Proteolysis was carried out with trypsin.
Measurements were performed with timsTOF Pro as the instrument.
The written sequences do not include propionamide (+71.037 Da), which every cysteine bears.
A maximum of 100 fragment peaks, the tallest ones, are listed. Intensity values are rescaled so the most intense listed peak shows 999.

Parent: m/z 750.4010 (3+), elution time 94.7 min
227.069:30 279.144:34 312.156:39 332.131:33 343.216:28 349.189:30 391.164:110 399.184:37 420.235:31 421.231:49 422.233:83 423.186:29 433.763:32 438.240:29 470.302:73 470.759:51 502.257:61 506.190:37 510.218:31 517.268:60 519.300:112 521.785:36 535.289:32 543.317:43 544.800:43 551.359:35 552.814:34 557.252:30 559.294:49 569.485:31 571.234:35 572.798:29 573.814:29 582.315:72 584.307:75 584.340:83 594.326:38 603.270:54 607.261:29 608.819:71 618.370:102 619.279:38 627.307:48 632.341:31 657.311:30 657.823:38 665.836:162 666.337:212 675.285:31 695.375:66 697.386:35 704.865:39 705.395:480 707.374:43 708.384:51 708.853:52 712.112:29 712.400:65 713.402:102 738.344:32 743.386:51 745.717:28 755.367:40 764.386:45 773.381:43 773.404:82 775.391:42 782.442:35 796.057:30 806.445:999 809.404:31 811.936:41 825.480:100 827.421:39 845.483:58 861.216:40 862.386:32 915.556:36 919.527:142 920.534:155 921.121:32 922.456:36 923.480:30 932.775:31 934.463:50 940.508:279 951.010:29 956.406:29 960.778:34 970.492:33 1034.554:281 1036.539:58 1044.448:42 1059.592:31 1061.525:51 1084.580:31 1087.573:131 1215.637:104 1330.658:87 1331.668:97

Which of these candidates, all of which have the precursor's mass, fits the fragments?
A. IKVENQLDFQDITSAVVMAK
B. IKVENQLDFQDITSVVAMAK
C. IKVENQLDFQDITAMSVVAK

Answer: B (IKVENQLDFQDITSVVAMAK). For the b and y ions, the match counts are 17 for A, 19 for B and 14 for C.

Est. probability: 0.99
Annotated peaks:
y3+ +MAK: 349.189
y4+ +A: 420.235
y5+ +V: 519.300
y6+ +V: 618.370
y7+ +S: 705.395
y8+ +T: 806.445
y9+ +I: 919.527
y10+ +D: 1034.554
b4+: 470.302
b5+ +N: 584.340
b6+ +Q: 712.400
b7+ +L: 825.480
b8+ +D: 940.508
b8++: 470.759
b9+ +F: 1087.573
b10+ +Q: 1215.637
b11+ +D: 1330.658
b11++: 665.836
b17++: 951.010
y11-H2O++: 572.798
b6-NH3+: 695.375
b8-NH3+: 923.480
b9-H2O++: 535.289
b11-NH3++: 657.311
b13-NH3++: 764.386
internal-DFQ: 391.164
internal-DFQD: 506.190
b11++ 13C: 666.337
y9+ 13C: 920.534
b11+ 13C: 1331.668